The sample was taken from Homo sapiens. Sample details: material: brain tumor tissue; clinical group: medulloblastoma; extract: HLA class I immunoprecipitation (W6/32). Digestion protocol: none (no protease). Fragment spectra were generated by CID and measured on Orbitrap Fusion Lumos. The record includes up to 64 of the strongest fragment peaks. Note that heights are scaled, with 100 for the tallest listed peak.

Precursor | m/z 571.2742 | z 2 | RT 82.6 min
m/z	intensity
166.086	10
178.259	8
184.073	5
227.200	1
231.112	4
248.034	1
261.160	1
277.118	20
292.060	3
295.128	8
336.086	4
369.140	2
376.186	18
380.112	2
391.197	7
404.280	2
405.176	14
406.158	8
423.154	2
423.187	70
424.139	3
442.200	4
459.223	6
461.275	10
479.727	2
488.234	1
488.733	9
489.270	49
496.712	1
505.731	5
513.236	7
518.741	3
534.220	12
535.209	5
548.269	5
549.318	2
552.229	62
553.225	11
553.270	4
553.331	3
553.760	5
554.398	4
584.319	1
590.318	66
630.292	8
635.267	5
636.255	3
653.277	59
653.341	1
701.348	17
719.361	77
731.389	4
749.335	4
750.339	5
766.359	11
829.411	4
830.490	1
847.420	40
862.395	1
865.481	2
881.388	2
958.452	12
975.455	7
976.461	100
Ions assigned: 166.086 -> y1 +F, 295.128 -> y2 +E, 423.187 -> y3 +Q, 552.229 -> y4 +E, 653.277 -> y5 +T, 766.359 -> y6 +L, 881.388 -> y7 +D, 261.160 -> b2 +FL, 376.186 -> b3 +D, 489.270 -> b4 +L, 590.318 -> b5 +T, 719.361 -> b6 +E, 847.420 -> b7 +Q, 976.461 -> b8 +E, 277.118 -> y2-H2O, 405.176 -> y3-H2O, 406.158 -> y3-NH3, 534.220 -> y4-H2O, 635.267 -> y5-H2O, 636.255 -> y5-NH3, 749.335 -> y6-NH3, 701.348 -> b6-H2O, 829.411 -> b7-H2O, 958.452 -> b8-H2O, 461.275 -> a4
Rank 1: FLDLTEQEF
Confidence: near certain, 99%
Formula: C53H76N10O18; Theoretical neutral mass: 1140.5339 Da; Error: -0.1 ppm; Matched intensity: 82%; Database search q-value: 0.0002; From protein: Eukaryotic translation initiation factor 3 subunit L (EIF3L, Q9Y262); Position in protein: 478-486; Taxon: Homo sapiens; Observed mass: 1140.534 Da